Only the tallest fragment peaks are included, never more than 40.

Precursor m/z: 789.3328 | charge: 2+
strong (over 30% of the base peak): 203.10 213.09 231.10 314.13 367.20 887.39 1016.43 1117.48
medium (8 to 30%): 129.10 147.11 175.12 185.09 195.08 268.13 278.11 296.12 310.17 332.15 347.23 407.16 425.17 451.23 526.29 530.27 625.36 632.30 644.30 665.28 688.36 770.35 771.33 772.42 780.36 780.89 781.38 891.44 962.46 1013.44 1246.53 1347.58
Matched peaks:
129.10 → y1-H2O
147.11 → y1
203.10 → a2
213.09 → b2-H2O
231.10 → b2
278.11 → int(NY)
310.17 → y2
314.13 → b3-H2O
332.15 → b3
367.20 → y3
530.27 → y4
644.30 → y5
665.28 → y11-H2O^2
887.39 → y7
1016.43 → y8
1117.48 → y9
1246.53 → y10
1347.58 → y11
Possible identities:
1) ETTETES[Formyl]QNYGYK [90%]
Calculated mass: 1576.6529 Da; Precursor mass error: -1.2 ppm; Explained intensity: 58%; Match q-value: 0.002; Order taken from the database: E1-T2, S7-Q8

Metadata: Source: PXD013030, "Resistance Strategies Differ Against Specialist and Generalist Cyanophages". Conditions of this sample: organism: Synechococcus; treatment: cyanophage infection. Proteolytic enzyme: trypsin. The peptide ions were fragmented by HCD; the mass spectrometer was Q Exactive.